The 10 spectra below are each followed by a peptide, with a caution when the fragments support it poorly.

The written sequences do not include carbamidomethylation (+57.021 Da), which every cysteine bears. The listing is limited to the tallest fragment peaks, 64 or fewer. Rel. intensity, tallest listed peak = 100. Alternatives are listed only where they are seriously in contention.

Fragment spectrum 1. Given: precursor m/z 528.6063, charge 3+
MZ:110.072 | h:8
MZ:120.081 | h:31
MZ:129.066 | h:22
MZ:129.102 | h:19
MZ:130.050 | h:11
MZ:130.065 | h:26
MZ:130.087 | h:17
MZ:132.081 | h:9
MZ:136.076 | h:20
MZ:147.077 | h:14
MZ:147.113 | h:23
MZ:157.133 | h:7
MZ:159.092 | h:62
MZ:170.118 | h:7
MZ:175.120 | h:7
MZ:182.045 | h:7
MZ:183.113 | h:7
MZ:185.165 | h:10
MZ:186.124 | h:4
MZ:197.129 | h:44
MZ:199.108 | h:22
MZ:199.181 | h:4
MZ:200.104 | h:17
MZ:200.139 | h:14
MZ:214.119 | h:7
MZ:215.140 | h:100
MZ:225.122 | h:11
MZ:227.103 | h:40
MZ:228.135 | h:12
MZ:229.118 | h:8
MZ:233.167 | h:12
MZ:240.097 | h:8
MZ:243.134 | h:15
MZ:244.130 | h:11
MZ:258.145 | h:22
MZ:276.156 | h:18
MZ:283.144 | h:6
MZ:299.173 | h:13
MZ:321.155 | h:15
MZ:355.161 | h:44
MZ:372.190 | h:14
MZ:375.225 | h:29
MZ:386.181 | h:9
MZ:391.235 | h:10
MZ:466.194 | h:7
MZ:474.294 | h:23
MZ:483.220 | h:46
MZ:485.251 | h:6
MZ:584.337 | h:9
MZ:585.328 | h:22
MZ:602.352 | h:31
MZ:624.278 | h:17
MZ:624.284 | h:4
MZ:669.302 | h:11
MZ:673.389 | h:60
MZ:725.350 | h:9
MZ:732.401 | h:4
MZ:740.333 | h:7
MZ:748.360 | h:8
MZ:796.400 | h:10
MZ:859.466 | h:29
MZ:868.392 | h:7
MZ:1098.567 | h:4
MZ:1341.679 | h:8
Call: EIPEQQWAQVVEK - 99%
Fragment matches: 147.113 y1, 276.156 y2, 375.225 y3, 474.294 y4, 602.352 y5, 673.389 y6, 859.466 y7, 1341.679 y11, 243.134 b2, 725.350 b6, 129.102 y1-H2O, 130.087 y1-NH3, 258.145 y2-H2O, 584.337 y5-H2O, 585.328 y5-NH3, 1098.567 y9-NH3, 225.122 b2-H2O, 215.140 a2, 199.108 internal PE-CO, 200.104 internal AQ, 200.139 internal QV-CO, 227.103 internal PE, 228.135 internal QV, 229.118 internal VE, 299.173 internal AQV, 355.161 internal PEQ, 386.181 internal QWA, 483.220 internal PEQQ, 485.251 internal WAQV, 669.302 internal PEQQW, 740.333 internal PEQQWA, 159.092 imm W

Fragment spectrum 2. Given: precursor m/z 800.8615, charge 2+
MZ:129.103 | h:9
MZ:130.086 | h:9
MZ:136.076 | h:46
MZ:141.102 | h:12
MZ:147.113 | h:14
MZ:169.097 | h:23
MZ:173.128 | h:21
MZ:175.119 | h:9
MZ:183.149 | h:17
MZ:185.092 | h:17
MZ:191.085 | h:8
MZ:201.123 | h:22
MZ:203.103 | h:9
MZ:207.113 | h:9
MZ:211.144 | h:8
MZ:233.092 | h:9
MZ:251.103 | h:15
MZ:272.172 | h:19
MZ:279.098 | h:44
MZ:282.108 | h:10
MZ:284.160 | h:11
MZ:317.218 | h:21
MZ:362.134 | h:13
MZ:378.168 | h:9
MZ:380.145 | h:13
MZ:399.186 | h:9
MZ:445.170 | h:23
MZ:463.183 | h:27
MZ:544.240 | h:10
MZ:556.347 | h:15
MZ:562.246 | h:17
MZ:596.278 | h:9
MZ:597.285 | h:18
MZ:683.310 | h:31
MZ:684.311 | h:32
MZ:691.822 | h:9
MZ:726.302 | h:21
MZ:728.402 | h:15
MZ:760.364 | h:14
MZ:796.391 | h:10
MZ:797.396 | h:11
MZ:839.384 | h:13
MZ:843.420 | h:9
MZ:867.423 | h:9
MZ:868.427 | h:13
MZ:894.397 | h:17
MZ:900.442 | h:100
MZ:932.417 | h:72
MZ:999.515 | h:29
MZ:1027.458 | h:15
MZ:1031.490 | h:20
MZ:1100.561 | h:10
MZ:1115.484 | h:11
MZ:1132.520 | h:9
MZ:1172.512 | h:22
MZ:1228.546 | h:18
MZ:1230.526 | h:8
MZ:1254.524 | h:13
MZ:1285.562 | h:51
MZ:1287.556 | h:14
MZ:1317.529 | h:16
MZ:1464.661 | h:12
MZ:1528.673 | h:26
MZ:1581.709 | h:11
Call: APLSDM[Oxidation]EIYDDASR isolated at M+2 - 75%
Fragment matches: 175.119 y1, 726.302 y6, 839.384 y7, 1115.484 y9, 1317.529 y11, 169.097 b2, 141.102 a2, 136.076 imm Y

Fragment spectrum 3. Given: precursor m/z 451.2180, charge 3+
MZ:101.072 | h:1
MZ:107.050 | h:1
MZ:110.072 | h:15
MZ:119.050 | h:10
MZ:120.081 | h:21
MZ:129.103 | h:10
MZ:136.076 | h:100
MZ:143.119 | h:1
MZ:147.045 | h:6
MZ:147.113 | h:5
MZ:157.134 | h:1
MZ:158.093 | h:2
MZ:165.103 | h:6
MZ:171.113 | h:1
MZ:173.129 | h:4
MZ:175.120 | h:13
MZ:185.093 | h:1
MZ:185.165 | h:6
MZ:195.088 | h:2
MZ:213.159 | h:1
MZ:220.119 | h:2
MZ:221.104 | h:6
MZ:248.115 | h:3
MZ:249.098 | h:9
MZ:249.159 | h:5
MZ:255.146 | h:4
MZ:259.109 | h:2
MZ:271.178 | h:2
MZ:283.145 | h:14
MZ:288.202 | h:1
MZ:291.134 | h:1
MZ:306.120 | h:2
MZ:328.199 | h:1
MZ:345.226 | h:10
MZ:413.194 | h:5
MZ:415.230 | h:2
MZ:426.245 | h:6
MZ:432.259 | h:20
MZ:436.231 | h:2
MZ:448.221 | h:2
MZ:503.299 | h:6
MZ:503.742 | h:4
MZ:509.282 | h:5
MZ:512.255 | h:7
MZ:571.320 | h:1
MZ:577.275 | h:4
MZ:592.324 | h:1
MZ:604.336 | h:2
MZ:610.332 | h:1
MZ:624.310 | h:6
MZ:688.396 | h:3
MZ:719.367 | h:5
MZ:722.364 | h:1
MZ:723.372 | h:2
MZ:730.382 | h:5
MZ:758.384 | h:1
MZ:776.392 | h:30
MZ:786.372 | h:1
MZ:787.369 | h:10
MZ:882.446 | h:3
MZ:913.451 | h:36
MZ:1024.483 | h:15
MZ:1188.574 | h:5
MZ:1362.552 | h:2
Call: YFQHGS[Formyl]TASGLR - 80% / YFQHGST[Formyl]ASGLR - 10%
The site of the modification is ambiguous.
Fragment matches (top candidate): 175.120 y1, 288.202 y2, 345.226 y3, 432.259 y4, 503.299 y5, 604.336 y6, 719.367 y7, 776.392 y8, 913.451 y9, 1188.574 y11, 158.093 y1-NH3, 271.178 y2-NH3, 328.199 y3-NH3, 415.230 y4-NH3, 758.384 y8-H2O, 448.221 y9-H2O++, 1024.483 y10-NH3, 512.255 y10-H2O++, 283.145 a2, 143.119 internal GL-CO, 171.113 internal GL, 195.088 internal HG, 413.194 internal FQH, 101.072 imm Q, 110.072 imm H, 120.081 imm F, 136.076 imm Y

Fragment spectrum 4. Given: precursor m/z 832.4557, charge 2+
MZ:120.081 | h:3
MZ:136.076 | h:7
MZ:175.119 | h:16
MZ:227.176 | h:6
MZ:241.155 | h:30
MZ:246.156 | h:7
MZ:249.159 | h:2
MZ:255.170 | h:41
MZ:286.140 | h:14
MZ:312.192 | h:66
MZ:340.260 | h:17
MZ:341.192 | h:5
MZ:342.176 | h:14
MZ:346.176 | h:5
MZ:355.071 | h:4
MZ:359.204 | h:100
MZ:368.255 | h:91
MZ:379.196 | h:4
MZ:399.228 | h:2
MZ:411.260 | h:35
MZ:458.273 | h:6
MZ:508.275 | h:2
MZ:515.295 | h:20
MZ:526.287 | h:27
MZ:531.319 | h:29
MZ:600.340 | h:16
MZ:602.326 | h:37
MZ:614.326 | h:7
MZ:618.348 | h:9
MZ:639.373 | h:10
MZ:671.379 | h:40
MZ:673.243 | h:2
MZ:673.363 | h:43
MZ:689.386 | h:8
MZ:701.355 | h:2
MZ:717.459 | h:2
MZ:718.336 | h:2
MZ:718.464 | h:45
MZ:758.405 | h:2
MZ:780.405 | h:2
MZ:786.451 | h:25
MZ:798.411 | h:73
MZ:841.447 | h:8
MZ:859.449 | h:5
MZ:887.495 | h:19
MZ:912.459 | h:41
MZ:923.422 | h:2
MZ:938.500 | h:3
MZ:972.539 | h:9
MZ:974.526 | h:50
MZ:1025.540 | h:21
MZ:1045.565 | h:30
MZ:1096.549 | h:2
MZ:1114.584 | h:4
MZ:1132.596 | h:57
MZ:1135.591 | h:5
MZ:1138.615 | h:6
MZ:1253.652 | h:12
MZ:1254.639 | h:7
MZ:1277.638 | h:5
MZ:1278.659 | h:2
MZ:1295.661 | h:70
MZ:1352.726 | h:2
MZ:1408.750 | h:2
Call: [Formyl]-VLAVDLLNPSPAAEAR - 85%
Fragment matches: 175.119 y1, 246.156 y2, 614.326 y6, 701.355 y7, 798.411 y8, 912.459 y9, 1025.540 y10, 1138.615 y11, 1253.652 y12, 1352.726 y13, 241.155 b2, 312.192 b3, 411.260 b4, 526.287 b5, 639.373 b6, 780.405 y8-H2O, 508.275 b5-H2O, 286.140 internal AVD

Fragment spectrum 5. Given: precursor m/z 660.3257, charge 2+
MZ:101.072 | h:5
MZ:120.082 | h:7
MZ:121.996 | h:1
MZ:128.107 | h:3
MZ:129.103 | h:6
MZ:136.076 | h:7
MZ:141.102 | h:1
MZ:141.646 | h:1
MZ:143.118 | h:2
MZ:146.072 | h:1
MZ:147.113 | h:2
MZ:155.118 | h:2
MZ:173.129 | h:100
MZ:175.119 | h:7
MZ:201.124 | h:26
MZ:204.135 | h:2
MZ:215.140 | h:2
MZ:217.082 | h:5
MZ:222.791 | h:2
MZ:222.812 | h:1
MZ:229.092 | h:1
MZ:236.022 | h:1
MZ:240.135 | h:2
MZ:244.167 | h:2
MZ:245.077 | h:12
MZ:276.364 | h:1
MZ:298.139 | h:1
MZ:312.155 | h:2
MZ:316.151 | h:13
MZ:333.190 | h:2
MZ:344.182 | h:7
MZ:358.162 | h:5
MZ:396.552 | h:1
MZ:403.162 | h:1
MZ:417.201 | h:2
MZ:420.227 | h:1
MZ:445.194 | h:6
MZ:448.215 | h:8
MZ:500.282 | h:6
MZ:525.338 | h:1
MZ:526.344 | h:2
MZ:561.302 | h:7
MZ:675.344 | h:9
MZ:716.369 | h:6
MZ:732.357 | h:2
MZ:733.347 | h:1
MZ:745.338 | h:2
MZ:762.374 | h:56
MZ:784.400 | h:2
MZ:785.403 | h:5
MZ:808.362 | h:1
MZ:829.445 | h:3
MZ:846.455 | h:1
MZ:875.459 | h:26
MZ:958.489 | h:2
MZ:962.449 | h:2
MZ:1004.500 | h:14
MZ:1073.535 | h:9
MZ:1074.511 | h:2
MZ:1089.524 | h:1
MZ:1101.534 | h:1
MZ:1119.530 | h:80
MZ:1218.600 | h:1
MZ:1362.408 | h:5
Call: TVDELSNLS[Formyl]ASR - 80% / TVDELSNLSAS[Formyl]R - 5%
The site of the modification is ambiguous.
Fragment matches (top candidate): 175.119 y1, 333.190 y3, 448.215 y4, 561.302 y5, 675.344 y6, 762.374 y7, 875.459 y8, 1004.500 y9, 1119.530 y10, 1218.600 y11, 201.124 b2, 316.151 b3, 445.194 b4, 298.139 b3-H2O, 173.129 a2, 417.201 a4, 217.082 internal DE-CO, 245.077 internal DE, 358.162 internal DEL

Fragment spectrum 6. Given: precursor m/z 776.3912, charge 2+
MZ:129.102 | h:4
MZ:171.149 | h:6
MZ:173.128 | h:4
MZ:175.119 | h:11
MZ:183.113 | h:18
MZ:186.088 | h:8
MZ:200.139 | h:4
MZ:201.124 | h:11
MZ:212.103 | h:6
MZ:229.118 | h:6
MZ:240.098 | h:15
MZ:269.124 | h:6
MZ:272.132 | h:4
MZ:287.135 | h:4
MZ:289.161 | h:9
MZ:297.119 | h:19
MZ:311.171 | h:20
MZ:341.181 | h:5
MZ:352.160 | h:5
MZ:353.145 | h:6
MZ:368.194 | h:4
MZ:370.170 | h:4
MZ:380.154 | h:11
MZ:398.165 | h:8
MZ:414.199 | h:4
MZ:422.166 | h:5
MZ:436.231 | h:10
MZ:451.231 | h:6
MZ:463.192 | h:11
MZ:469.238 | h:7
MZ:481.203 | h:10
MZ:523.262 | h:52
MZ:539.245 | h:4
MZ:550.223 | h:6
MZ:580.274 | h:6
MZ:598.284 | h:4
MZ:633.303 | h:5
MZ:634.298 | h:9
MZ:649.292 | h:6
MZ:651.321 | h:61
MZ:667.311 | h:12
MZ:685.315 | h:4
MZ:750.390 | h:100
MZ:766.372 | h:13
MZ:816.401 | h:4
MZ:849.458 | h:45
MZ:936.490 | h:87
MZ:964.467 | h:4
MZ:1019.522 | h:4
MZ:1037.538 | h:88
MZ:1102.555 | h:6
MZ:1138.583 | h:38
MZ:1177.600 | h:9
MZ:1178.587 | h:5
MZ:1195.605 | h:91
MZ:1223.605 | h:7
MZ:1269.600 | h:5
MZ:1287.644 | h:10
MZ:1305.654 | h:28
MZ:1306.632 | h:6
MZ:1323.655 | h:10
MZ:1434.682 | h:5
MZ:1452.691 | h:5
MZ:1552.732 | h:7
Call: [Formyl]-VTQGTTSVVQSFNR - 70% / VT[Formyl]QGTTSVVQSFNR - 20%
The site of the modification is ambiguous.
Fragment matches (top candidate): 175.119 y1, 289.161 y2, 436.231 y3, 523.262 y4, 651.321 y5, 750.390 y6, 849.458 y7, 936.490 y8, 1037.538 y9, 1138.583 y10, 1195.605 y11, 1323.655 y12, 229.118 b2, 414.199 b4, 272.132 y2-NH3, 634.298 y5-NH3, 1019.522 y9-H2O, 1177.600 y11-H2O, 1178.587 y11-NH3, 1305.654 y12-H2O, 1306.632 y12-NH3, 598.284 b6-H2O, 685.315 b7-H2O, 201.124 a2, 186.088 internal QG, 269.124 internal TQG-H2O, 287.135 internal TQG

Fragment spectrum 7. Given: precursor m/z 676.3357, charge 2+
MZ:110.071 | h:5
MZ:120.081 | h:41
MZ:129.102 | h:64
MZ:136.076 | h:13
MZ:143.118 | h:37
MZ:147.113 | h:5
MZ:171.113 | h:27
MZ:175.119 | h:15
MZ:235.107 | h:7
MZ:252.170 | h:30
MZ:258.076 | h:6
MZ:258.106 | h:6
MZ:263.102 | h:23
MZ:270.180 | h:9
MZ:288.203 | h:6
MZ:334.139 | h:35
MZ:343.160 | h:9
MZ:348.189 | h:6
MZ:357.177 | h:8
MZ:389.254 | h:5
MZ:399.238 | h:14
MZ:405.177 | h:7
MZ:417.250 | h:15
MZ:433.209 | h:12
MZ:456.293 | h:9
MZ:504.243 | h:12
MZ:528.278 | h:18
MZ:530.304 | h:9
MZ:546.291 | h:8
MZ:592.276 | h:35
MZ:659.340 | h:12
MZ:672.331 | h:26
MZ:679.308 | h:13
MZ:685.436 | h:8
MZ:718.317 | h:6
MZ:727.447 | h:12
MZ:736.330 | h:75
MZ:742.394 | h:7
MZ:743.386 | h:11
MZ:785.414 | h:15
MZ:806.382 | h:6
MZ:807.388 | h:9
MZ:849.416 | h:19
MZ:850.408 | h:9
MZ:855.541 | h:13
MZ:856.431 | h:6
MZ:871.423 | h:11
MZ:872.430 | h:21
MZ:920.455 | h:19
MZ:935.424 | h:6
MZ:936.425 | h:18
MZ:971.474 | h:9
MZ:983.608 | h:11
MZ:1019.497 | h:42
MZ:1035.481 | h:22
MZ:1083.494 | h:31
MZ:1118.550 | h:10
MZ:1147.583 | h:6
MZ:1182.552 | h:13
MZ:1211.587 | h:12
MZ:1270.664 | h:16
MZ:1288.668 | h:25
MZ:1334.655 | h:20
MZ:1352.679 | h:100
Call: [Formyl]-IKFEM[Oxidation]EQNLR - 85%
Fragment matches: 175.119 y1, 288.203 y2, 530.304 y4, 659.340 y5, 806.382 y6, 935.424 y7, 270.180 b2, 417.250 b3, 546.291 b4, 871.423 y7-CH4SO, 252.170 b2-H2O, 399.238 b3-H2O, 528.278 b4-H2O, 389.254 a3, 120.081 imm F

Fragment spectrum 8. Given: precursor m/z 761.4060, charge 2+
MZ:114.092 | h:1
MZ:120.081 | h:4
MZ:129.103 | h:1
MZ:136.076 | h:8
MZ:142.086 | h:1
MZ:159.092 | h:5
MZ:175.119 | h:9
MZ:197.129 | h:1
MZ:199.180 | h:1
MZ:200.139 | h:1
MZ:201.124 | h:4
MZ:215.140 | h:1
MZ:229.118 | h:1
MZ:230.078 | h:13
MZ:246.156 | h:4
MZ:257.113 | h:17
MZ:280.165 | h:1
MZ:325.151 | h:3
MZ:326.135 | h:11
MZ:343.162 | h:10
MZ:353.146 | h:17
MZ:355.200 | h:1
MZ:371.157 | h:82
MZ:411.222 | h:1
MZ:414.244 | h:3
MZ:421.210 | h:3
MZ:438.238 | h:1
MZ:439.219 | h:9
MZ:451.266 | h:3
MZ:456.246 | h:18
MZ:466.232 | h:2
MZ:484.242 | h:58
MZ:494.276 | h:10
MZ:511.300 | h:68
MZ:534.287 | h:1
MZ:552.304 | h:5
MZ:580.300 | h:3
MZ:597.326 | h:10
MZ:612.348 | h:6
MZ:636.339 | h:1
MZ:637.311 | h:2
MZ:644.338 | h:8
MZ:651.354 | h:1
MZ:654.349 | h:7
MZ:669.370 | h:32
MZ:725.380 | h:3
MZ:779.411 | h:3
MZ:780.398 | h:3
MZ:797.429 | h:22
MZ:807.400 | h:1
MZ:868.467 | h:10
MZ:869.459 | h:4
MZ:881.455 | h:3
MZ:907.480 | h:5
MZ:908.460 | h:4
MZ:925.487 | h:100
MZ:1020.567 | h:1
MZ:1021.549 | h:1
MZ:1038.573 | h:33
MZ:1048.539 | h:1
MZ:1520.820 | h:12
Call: [Formyl]-IDNLIGAQGTPPAAR - 85%
Fragment matches: 175.119 y1, 246.156 y2, 414.244 y4, 511.300 y5, 612.348 y6, 669.370 y7, 797.429 y8, 868.467 y9, 925.487 y10, 1038.573 y11, 142.086 b1, 257.113 b2, 371.157 b3, 484.242 b4, 597.326 b5, 654.349 b6, 725.380 b7, 494.276 y5-NH3, 651.354 y7-H2O, 779.411 y8-H2O, 780.398 y8-NH3, 907.480 y10-H2O, 908.460 y10-NH3, 1020.567 y11-H2O, 1021.549 y11-NH3, 353.146 b3-H2O, 466.232 b4-H2O, 580.300 b5-NH3, 636.339 b6-H2O, 114.092 a1, 229.118 a2, 343.162 a3, 456.246 a4, 230.078 internal DN

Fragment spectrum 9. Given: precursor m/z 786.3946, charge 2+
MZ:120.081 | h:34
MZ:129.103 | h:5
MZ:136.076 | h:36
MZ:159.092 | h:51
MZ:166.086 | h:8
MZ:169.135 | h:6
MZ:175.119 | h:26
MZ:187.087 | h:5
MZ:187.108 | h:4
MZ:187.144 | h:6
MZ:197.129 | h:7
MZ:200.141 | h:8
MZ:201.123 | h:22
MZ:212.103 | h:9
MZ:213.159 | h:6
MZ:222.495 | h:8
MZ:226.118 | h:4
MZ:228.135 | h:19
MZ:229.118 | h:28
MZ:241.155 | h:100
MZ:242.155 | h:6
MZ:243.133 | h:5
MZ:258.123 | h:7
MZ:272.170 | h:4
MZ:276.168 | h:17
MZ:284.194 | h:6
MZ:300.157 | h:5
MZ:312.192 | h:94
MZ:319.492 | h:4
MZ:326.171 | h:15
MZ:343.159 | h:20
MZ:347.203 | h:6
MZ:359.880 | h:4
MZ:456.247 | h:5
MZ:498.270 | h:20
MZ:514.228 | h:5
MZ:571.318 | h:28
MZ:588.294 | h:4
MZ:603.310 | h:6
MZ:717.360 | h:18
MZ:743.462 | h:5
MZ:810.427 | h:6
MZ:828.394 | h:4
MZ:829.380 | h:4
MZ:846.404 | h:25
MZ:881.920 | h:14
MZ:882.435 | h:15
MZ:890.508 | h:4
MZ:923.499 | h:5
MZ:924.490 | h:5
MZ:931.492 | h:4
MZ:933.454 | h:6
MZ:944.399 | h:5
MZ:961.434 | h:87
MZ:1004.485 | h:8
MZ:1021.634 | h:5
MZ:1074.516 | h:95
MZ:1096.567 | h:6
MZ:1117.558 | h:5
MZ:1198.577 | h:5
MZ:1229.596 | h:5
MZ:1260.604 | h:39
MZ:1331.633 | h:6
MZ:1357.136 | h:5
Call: [Formyl]-IVAWLDENQQATR - 85%
Fragment matches: 175.119 y1, 276.168 y2, 347.203 y3, 717.360 y6, 846.404 y7, 961.434 y8, 1074.516 y9, 1260.604 y10, 1331.633 y11, 241.155 b2, 312.192 b3, 498.270 b4, 828.394 y7-H2O, 829.380 y7-NH3, 944.399 y8-NH3, 213.159 a2, 284.194 a3, 201.123 internal LD-CO, 229.118 internal LD, 258.123 internal AW, 159.092 imm W

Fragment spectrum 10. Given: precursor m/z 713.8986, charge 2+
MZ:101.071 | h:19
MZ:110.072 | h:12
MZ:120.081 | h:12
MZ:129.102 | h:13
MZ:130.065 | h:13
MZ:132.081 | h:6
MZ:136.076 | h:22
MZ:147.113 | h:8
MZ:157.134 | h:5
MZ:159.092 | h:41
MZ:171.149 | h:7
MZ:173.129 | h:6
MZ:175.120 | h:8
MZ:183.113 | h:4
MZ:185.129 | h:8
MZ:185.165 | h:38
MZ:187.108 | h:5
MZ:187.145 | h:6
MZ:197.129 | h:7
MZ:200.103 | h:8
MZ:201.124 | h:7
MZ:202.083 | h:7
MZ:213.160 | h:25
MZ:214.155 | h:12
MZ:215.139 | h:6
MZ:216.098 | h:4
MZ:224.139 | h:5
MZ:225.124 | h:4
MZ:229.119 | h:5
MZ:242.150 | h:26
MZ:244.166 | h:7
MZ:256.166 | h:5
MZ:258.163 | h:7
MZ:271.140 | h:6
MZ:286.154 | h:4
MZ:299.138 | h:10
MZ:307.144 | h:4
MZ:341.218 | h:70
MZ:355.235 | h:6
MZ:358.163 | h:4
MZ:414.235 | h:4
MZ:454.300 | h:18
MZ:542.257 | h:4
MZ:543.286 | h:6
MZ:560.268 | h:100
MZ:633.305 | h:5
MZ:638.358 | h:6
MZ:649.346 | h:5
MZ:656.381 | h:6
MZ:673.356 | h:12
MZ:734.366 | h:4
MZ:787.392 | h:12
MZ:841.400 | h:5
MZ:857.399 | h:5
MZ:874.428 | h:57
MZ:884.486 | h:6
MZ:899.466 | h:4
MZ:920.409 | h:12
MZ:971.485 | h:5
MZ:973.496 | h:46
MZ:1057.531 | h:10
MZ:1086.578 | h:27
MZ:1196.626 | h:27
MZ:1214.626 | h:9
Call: VIQLVSNLPSNS[Formyl]K - 45% / VIQLVSNLPS[Formyl]NSK - 45%
The site of the modification is ambiguous.
Fragment matches (top candidate): 147.113 y1, 560.268 y5, 673.356 y6, 787.392 y7, 874.428 y8, 973.496 y9, 1086.578 y10, 213.160 b2, 341.218 b3, 454.300 b4, 129.102 y1-H2O, 542.257 y5-H2O, 857.399 y8-NH3, 1196.626 y11-H2O, 185.165 a2, 187.108 internal VS, 202.083 internal SN, 214.155 internal IQ-CO, 242.150 internal IQ, 299.138 internal PSN, 355.235 internal IQL, 414.235 internal LVSN, 101.071 imm Q

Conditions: The sample was prepared from Sordaria macrospora. The proteins were cleaved with trypsin. Source instrument: Q Exactive HF. These are deconvoluted peaks, so an ion of higher charge, the precursor included, can appear at its 1+ m/z.